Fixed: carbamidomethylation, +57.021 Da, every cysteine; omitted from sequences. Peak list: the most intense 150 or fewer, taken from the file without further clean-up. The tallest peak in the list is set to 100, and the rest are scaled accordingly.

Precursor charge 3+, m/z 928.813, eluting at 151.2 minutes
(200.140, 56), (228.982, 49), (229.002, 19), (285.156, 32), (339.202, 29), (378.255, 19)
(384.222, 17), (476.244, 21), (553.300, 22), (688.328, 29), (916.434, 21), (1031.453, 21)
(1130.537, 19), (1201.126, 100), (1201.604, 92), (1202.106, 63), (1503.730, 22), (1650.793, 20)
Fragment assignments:
476.244,y4
688.328,y6 +PD
916.434,y8 +EV
1031.453,y9 +D
1130.537,y10 +V
1503.730,y13 +MNK
1650.793,y14 +F
1201.126,y21++
285.156,b3 +QVG
384.222,b4 +V
200.140,a2
553.300,int PLDNI
Call: QVGVPLDNIVVFMNKVDEVPDAETR (confidence 0.90)
Calculated monoisotopic mass: 2783.4164 Da
Share of listed intensity explained: 58%
Cleavages seen: 9 of 24
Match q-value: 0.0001
Neutral mass: 2783.417 Da
Residues the ladder does not order: Q1-G3, P5-V11, M13-K15, E18-V19, P20-D21, A22-R25

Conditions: Sample source (organism): Caenorhabditis elegans. The sample: material: whole animals, neuronal proteins labelled by TurboID; genotype: pkc-1(nj3) loss of function; pan-neuronal TurboID; time: young adult; extract: streptavidin-enriched proteins, total peptides. The proteins underwent trypsin digestion. Mass spectrometer: Q Exactive HF. Fragmentation method: HCD.